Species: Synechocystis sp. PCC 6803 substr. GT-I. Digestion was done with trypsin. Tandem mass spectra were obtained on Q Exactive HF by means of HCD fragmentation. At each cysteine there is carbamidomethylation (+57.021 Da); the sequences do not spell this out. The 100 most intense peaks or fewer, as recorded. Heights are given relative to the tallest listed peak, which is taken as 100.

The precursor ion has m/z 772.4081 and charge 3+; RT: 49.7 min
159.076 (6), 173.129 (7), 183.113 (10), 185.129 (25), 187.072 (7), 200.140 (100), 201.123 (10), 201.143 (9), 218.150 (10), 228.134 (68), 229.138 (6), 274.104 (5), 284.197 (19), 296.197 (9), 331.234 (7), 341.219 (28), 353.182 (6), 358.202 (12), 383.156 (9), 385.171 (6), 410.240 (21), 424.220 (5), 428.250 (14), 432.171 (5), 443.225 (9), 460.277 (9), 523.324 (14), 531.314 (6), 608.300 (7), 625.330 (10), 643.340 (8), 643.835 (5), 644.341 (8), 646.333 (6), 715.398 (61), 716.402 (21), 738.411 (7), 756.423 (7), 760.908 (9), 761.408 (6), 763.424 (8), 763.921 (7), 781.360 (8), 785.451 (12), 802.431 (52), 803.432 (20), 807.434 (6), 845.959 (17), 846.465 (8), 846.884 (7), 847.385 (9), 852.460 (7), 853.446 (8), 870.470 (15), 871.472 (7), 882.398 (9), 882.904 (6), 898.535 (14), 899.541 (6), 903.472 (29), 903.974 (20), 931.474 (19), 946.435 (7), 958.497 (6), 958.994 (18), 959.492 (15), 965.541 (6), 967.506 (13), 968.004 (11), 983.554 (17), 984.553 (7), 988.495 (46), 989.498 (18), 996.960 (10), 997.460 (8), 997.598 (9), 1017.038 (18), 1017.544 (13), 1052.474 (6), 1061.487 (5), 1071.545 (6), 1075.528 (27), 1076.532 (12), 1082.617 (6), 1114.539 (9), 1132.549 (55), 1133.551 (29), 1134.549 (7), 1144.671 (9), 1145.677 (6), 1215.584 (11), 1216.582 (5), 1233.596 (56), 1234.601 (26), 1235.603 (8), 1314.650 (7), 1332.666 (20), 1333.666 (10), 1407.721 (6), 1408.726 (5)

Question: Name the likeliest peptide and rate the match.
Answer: NILSLSQGGIVTGSGESPSAELAK (confident)

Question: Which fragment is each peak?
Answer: int. TG 159.076, int. LA 185.129, int. GE 187.072, a2+ 200.140, y2-NH3+ 201.123, a2+ 13C 201.143, y2+ 218.150, b2+ 228.134, b2+ 13C 229.138, int. SGE 274.104, y3+ 331.234, b3+ 341.219, y7++ 358.202, int. PSAE 385.171, b4-H2O+ 410.240, b4+ 428.250, y4+ 460.277, b5-H2O+ 523.324, y5+ 531.314, y13-H2O++ 608.300, y7+ 715.398, y7+ 13C 716.402, b7-H2O+ 738.411, b7+ 756.423, y8+ 802.431, y8+ 13C 803.432, b9-H2O+ 852.460, b9-NH3+ 853.446, b9+ 870.470, b9+ 13C 871.472, y9+ 931.474, b10-H2O+ 965.541, b10+ 983.554, b10+ 13C 984.553, y10+ 988.495, y10+ 13C 989.498, y11+ 1075.528, y11+ 13C 1076.532, b11+ 1082.617, y12-H2O+ 1114.539, y12+ 1132.549, y12+ 13C 1133.551, y12+ 13C2 1134.549, y13-H2O+ 1215.584, y13-H2O+ 13C 1216.582, y13+ 1233.596, y13+ 13C 1234.601, y13+ 13C2 1235.603, y14-H2O+ 1314.650, y14+ 1332.666, y14+ 13C 1333.666

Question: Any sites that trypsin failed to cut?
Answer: It has none.

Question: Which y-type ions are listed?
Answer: y2, y3, y4, y5, y7, y8, y9, y10, y11, y12, y13 and y14.